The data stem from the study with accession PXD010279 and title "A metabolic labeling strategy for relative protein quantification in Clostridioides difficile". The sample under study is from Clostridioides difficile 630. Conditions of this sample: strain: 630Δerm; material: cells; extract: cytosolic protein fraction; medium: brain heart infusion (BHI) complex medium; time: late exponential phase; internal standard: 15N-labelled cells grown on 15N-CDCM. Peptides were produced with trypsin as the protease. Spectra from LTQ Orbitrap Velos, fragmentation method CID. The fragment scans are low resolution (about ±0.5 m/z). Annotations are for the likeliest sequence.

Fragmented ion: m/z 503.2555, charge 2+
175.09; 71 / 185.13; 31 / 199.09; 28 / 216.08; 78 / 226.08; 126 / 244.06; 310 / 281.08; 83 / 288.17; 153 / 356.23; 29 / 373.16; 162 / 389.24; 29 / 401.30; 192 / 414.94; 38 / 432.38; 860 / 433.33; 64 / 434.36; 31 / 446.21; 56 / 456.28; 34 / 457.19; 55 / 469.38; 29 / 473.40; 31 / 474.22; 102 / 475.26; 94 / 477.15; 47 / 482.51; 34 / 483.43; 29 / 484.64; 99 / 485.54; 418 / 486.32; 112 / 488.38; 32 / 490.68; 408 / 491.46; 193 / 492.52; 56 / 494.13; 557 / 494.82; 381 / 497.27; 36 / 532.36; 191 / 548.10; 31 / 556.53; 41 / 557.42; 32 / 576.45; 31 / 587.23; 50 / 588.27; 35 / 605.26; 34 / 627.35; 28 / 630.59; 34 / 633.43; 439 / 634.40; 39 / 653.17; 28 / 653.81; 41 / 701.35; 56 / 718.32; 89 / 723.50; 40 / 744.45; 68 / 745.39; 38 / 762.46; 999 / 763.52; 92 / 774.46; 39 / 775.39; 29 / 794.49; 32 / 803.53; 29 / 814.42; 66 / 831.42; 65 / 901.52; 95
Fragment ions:
175.09  y1
216.08  a2
226.08  b2-H2O
244.06  b2
288.17  y2
356.23  b3-NH3
373.16  b3
401.30  y3
456.28  b4-H2O
457.19  b4-NH3
474.22  b4
494.13  p-H2O^2
532.36  y4
587.23  b5-H2O
605.26  b5
633.43  y5
634.40  y5 isotope
701.35  b6-NH3
718.32  b6
744.45  y6-H2O
762.46  y6
763.52  y6 isotope
814.42  b7-NH3
831.42  b7
Potential peptides: {"NEETMIIR": "99%"}
Modified residues: none | Elemental formula: C41H72N12O15S | Precursor mass error: +0.4 ppm | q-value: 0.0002 | Organism: Clostridioides difficile | Precursor neutral mass: 1004.496 Da | Order taken from the database: N1-E2